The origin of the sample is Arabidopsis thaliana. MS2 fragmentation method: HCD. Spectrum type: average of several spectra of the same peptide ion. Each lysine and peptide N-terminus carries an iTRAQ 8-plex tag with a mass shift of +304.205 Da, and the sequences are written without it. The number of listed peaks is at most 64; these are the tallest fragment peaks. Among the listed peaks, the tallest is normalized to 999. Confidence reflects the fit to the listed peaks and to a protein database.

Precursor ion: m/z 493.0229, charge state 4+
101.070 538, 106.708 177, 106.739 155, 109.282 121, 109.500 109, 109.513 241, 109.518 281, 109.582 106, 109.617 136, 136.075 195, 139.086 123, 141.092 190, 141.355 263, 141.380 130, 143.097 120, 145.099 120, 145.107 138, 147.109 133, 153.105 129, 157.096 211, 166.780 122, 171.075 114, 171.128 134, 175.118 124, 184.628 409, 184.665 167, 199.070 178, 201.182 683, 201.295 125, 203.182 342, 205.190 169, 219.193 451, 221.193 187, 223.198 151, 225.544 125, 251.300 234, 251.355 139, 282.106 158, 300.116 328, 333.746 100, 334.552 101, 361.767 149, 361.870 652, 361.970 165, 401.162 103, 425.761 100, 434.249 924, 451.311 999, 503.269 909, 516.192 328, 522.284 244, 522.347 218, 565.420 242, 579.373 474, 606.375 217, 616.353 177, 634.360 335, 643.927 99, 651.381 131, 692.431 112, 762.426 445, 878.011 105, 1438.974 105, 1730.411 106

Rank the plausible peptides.
ESLQPSDTDLGAK (prob. 0.99)

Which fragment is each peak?
imm Q = 101.070, int. PSD-H2O = 282.106, int. PSD = 300.116, int. PSDT = 401.162, b1 = 434.249, y1 = 451.311, b2-H2O = 503.269, int. PSDTD = 516.192, y2 = 522.347, y3 = 579.373, a3 = 606.375, b3-H2O = 616.353, b3 = 634.360, b4 = 762.426

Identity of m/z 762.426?
The ion b4 accounts for m/z 762.426: the first 4 residues (ESLQ), charge 1+.

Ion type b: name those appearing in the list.
b1, b3 and b4.

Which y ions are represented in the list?
y1, y2 and y3.

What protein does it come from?
Oxygen-evolving enhancer protein 1-1, chloroplastic (PSBO1, P23321), residues 304 to 316; number of other genes with the same peptide: 1.